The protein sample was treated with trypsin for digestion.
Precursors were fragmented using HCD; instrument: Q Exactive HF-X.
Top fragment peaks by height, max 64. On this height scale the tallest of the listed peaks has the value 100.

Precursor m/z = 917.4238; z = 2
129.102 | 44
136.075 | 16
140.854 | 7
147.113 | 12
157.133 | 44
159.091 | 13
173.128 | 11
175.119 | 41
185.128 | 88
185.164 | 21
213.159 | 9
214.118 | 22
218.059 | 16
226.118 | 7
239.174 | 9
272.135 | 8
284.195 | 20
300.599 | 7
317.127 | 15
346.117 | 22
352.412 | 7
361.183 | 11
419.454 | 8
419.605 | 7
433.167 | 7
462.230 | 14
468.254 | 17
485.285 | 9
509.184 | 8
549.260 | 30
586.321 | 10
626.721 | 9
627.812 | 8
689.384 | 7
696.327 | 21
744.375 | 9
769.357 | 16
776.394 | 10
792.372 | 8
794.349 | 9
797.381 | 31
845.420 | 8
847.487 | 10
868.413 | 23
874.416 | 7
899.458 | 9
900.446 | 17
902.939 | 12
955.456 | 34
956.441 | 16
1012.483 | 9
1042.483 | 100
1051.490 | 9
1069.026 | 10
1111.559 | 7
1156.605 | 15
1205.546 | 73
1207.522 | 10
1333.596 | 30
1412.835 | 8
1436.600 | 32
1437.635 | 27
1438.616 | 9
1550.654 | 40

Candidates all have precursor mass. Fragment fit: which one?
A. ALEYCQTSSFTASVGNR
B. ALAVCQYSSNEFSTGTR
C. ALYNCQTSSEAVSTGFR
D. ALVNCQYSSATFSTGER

Option: D; peptide: ALVNCQYSSATFSTGER. Totals of matched b and y ions: 3 for A, 3 for B, 4 for C and 16 for D.

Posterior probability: 99%
Fragment annotation: 136.075 (imm Y), 157.133 (a2+), 175.119 (y1+), 185.128 (b2+), 185.164 (int. LV-CO), 213.159 (int. LV), 214.118 (int. VN), 218.059 (int. NC), 284.195 (b3+), 317.127 (int. VNC), 346.117 (int. NCQ), 361.183 (y3+), 462.230 (y4+), 509.184 (int. NCQY), 549.260 (y5+), 696.327 (y6+), 792.372 (b7+), 797.381 (y7+), 868.413 (y8+), 955.456 (y9+), 1042.483 (y10+), 1205.546 (y11+), 1333.596 (y12+), 1436.600 (y13+), 1550.654 (y14+)